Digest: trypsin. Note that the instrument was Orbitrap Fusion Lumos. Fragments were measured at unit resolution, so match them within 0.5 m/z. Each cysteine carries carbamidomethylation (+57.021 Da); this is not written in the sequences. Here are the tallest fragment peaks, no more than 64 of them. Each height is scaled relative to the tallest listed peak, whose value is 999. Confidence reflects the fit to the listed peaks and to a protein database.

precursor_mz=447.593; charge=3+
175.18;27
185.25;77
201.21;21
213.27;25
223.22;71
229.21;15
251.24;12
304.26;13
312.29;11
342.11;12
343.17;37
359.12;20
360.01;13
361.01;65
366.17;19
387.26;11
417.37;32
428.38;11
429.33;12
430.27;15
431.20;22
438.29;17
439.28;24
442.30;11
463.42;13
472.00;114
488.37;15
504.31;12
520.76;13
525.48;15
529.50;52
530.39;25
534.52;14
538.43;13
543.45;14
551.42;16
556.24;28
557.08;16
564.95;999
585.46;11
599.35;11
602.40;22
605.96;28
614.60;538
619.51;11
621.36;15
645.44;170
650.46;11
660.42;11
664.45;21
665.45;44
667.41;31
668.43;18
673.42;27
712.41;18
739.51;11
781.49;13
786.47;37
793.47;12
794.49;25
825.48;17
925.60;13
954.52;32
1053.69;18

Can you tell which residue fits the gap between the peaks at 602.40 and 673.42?
For a gap of 71.02, the match is alanine (A), with residue mass 71.04.

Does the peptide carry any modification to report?
Modifications to report: none.

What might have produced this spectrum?
1. IVADRLANALER [almost certain]

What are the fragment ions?
175.18 -> y1 +R, 417.37 -> y3 +LE, 602.40 -> y5 +NA, 673.42 -> y6 +A, 786.47 -> y7 +L, 472.00 -> y8 2+ +R, 529.50 -> y9 2+ +D, 564.95 -> y10 2+ +A, 614.60 -> y11 2+ +V, 213.27 -> b2 +IV, 185.25 -> a2

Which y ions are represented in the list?
y1, y3, y5, y6, y7, y8, y9, y10 and y11.

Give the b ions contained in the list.
b2.